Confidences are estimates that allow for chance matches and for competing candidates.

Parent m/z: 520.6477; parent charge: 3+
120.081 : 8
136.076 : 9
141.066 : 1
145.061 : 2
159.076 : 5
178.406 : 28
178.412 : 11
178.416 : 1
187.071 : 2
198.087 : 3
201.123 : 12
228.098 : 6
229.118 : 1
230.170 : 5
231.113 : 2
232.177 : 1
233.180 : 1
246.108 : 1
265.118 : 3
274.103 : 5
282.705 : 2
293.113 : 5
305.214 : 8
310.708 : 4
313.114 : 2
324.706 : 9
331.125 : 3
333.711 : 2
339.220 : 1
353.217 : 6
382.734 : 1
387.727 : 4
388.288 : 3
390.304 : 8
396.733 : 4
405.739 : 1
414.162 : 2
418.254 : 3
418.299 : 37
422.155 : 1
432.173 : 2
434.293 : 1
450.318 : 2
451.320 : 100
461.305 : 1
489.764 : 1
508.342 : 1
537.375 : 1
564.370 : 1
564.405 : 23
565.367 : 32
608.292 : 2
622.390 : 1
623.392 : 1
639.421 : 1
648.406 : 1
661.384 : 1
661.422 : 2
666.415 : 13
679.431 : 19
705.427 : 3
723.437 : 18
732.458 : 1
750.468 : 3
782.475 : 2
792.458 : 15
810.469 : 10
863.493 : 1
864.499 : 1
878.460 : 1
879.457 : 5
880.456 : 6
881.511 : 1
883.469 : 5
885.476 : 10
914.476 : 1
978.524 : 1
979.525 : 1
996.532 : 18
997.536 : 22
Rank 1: (+304.21)-IFTGSADIK(+304.21)
Certainty: 99%
Other candidates: none found
Molecular formula: C59[13C]14H120N12[15N]4O20
Theoretical neutral mass: 1558.9216 Da
Mass error: -0.2 ppm
Intensity explained: 71%
Bonds covered: 8 of 8
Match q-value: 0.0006
Taxon: Homo sapiens
Observed mass: 1558.921 Da
Peptide ends: one end was not made by the enzyme
What each peak is:
451.320  y1
564.405  y2
282.705  y2^2
679.431  y3
750.468  y4
418.299  b1
565.367  b2
666.415  b3
723.437  b4
810.469  b5
881.511  b6
996.532  b7
434.293  y1-NH3
661.422  y3-H2O
732.458  y4-H2O
648.406  b3-H2O
705.427  b4-H2O
792.458  b5-H2O
863.493  b6-H2O
978.524  b7-H2O
390.304  a1
537.375  a2
782.475  a5
141.066  int(TG-H2O)
145.061  int(GS)
159.076  int(TG)
187.071  int(AD)
201.123  int(DI-CO)
228.098  int(TGS-H2O)
229.118  int(DI)
246.108  int(TGS)
274.103  int(SAD)
331.125  int(GSAD)
120.081  imm. F
305.214  whole tag
997.536  b7 iso1

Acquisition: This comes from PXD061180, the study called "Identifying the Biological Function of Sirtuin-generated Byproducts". Species of origin: Homo sapiens. Sample conditions: strain: HCT116; material: cell lysate; extract: soluble fraction after 48-58 °C heat gradient; multiplexed treatments: water control, O-acetyl-ADP-ribose, ADP-ribose, nicotinamide, NAD, AMP (1 mM each). The digest was prepared with trypsin. Which instrument and fragmentation? Orbitrap Fusion Lumos and HCD.